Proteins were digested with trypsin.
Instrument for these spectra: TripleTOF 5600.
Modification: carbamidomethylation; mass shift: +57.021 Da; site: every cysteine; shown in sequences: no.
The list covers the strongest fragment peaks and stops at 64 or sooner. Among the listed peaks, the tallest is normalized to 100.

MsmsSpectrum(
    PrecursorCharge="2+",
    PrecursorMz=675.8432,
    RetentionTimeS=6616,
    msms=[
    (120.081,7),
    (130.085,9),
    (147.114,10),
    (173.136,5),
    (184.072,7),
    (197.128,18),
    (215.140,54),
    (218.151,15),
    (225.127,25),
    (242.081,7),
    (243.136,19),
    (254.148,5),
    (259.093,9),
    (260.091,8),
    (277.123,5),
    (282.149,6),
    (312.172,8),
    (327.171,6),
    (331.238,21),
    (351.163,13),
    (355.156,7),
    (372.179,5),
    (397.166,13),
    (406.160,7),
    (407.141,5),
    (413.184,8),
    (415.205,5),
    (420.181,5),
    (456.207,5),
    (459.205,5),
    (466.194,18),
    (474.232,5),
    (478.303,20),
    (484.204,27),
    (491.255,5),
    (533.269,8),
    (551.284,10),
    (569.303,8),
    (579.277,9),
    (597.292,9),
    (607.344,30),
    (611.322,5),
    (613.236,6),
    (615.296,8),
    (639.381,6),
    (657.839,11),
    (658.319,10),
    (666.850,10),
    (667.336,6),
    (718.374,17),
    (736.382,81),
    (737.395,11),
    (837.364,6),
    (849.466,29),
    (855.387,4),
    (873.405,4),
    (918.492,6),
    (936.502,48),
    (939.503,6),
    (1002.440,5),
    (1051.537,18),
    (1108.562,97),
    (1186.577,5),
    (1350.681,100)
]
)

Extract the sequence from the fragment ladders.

A precursor at m/z 675.8432 with charge 2+ means a neutral mass of 1349.672 Da.

y series from the C-terminal end, starting value H2O + H+ (19.018):
y1 147.114: +128.096 = K
y2 218.151: +71.037 = A
y3 331.238: +113.087 = L/I
y4 478.303: +147.065 = F
y5 607.344: +129.041 = E
y6 736.382: +129.038 = E
y7 849.466: +113.084 = L/I
y8 936.502: +87.036 = S
y9 1051.537: +115.035 = D
y10 1108.562: +57.025 = G
Mass difference, last y ion to MH+: 242.12 = a gap that may be E + L/I, or N + Q (this step gives no order)

The b series goes from the N-terminus, and its starting value is a proton (1.007):
b2 243.136: +242.129 = a gap that may be E + L/I, or K + N (this step gives no order)
b? 615.296: +372.160 = a mass that would fit W + W

Result: [gap 242.129]GDSLEEFLAK, incomplete where a mass is shown. Any L could be I.

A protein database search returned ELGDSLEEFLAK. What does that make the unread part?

The gap of 242.129 is EL, calculated 242.127.
Whole peptide: calculated 1349.671 Da, measured 1349.672.

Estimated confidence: 0.99
Ions assigned: 120.081: immonium F, 130.085: y1-NH3, 147.114: y1, 215.140: a2, 218.151: y2, 225.127: b2-H2O, 243.136: b2, 259.093: int. EE, 282.149: b3-H2O, 331.238: y3, 372.179: int. LEE, 397.166: b4-H2O, 406.160: int. EEF, 478.303: y4, 484.204: b5-H2O, 597.292: b6-H2O, 607.344: y5, 611.322: y11²⁺, 615.296: b6, 666.850: parent-H2O²⁺, 667.336: parent-NH3²⁺, 718.374: y6-H2O, 736.382: y6, 849.466: y7, 855.387: b8-H2O, 918.492: y8-H2O, 936.502: y8, 1002.440: b9-H2O, 1051.537: y9, 1108.562: y10, 1186.577: b11-H2O, 1350.681: parent